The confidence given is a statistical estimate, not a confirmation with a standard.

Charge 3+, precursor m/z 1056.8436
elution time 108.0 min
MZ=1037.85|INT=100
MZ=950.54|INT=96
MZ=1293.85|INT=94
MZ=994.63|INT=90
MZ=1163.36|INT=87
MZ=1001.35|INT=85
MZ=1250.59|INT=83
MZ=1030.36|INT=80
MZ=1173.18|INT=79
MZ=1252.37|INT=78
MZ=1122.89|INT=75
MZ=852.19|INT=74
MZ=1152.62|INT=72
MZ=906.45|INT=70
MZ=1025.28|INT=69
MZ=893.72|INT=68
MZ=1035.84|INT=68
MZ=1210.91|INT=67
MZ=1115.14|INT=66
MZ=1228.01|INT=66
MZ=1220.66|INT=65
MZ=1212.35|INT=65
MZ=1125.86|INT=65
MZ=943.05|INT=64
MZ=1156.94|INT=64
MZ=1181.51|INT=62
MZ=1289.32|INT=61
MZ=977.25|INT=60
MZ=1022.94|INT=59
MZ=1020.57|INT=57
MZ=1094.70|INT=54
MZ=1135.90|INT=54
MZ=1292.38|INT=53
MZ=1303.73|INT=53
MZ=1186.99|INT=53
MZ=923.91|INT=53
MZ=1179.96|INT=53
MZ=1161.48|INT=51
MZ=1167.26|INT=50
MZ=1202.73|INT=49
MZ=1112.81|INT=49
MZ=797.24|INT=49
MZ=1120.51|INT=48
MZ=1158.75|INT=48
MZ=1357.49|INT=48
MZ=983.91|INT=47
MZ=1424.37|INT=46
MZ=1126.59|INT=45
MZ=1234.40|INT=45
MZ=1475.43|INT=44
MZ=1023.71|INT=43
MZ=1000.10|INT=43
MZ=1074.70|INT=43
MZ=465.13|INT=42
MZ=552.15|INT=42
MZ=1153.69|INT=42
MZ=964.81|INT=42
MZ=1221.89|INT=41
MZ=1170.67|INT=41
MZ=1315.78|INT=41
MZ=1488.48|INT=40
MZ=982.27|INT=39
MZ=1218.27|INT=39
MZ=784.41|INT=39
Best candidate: VIITEIDPINALQAAMEGYEVTTMDEACK
Confidence: likely
Lower-ranked matches: nothing close
Fragment matches: 994.63 b9, 1250.59 y23++, 1289.32 y11, 1186.99 b22++, 797.24 y7, 1126.59 y10, 1475.43 y13, 784.41 b7

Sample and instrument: The proteins underwent trypsin digestion. MS/MS fragmentation: CID. Low-resolution MS/MS; allow 0.5 m/z on fragment masses.